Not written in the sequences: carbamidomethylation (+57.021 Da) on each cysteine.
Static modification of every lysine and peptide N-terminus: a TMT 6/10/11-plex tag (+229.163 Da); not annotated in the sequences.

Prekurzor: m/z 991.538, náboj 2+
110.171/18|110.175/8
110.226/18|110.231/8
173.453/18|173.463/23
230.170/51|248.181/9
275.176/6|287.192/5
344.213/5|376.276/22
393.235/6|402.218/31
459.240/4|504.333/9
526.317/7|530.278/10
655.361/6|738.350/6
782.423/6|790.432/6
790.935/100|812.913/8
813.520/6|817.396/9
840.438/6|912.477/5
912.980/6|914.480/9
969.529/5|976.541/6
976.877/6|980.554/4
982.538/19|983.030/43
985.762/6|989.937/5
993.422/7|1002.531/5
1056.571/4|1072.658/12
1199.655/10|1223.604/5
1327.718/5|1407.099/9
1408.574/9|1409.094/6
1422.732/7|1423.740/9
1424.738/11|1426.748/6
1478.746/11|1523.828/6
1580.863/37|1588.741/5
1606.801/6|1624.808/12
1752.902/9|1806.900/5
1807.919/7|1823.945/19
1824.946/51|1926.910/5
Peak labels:
376.276 y1 +K
504.333 y2 +Q
1199.655 y8
1523.828 y11 +PVQ
1580.863 y12 +G
790.935 y12 2+
287.192 b1 +G
402.218 b2 +D
459.240 b3 +G
655.361 b5 +PV
840.438 b7 +QG
1327.718 b11
1478.746 b12 +E(na)
1606.801 b13 +Q
782.423 y12-NH3 2+
982.538 precursor-H2O 2+
983.030 precursor-NH3 2+
230.170 whole tag
Suggested sequence: GDGPVQGIINFEQK and a sodium ion in place of a proton (+21.982 Da), position not fixed by the fragments
Conf.: 90%
Source protein: Superoxide dismutase [Cu-Zn] (SOD1, P00441)
Location: 11-24
Observed mass: 1981.061 Da

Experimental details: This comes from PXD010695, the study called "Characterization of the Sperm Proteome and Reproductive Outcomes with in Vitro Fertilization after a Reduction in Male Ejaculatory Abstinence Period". Material from Homo sapiens was analysed. The sample: material: sperm from semen; clinical group: normal. Proteins were cut into peptides with trypsin. Tandem mass spectra were obtained on Orbitrap Fusion by means of HCD fragmentation.